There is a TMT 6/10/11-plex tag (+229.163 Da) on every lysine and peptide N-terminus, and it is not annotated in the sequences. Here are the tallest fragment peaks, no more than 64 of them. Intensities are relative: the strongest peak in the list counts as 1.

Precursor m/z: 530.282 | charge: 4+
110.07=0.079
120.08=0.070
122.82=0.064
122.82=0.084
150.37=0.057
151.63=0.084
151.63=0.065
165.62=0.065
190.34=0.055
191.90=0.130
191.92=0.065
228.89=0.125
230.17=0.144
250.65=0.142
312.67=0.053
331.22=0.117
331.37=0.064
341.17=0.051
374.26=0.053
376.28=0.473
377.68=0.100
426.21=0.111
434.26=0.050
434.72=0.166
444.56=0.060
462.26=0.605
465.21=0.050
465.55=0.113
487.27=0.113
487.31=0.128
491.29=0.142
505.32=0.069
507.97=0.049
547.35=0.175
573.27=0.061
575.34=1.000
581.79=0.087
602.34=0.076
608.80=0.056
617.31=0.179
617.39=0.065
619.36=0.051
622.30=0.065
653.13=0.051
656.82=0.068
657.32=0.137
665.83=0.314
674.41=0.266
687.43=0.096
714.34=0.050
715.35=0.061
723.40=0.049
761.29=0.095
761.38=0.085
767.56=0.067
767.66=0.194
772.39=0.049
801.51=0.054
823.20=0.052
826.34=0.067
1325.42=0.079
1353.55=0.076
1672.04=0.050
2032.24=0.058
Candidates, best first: not identified

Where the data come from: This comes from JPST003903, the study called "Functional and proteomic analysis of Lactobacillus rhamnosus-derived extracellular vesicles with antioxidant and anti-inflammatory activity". Source species: Lacticaseibacillus rhamnosus. Experimental condition: strain: BS-Pro-8 (KCTC 15876BP); material: bacterial vesicles (extracellular vesicles and cell-derived vesicles, pooled); method: TMT 6-plex, nano-LC C18, Orbitrap Exploris 480; tmt channels: extracellular vesicles and cell-derived vesicles. Proteins were proteolysed with trypsin. The technique used to fragment the peptides was HCD.